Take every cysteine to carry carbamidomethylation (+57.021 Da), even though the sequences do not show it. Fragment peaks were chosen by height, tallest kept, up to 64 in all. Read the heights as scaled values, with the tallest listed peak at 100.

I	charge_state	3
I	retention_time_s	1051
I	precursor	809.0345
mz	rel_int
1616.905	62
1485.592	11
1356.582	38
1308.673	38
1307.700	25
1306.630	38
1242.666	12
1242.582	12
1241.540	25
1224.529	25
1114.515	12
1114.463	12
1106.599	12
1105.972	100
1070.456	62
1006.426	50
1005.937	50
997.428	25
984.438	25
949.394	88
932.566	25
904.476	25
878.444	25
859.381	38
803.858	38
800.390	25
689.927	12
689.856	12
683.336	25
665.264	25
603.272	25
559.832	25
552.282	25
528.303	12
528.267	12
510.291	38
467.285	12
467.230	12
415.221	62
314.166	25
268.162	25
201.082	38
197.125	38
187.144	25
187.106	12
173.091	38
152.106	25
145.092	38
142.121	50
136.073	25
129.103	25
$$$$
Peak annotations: 129.103 y1-H2O+; 136.073 imm. Y; 173.091 TA internal; 187.144 a2+; 197.125 b2-H2O+; 268.162 b3-H2O+; 415.221 b4+; 510.291 b5-H2O+; 528.303 b5+; 949.394 y14++; 984.438 y7+; 997.428 y15-NH3++; 1005.937 y15++; 1070.456 y16++; 1105.972 y17++; 1224.529 y9-NH3+; 1241.540 y9+; 1356.582 y10+
Candidate: LTAELYQSYDQEEYEKCQK
Conf.: 0.90
Elemental formula: C105H157N25O39S
Theoretical neutral mass: 2424.0791 Da
Precursor mass error: +1.1 ppm
Bonds covered: 7 of 18
Precursor neutral mass: 2424.082 Da

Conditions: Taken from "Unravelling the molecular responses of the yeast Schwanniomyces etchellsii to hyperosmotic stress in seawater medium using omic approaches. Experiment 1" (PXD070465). The sample: organism: Schwanniomyces etchellsii; strain: CECT 11406; material: yeast cells. Protease used: trypsin. Data acquired on TripleTOF 6600+.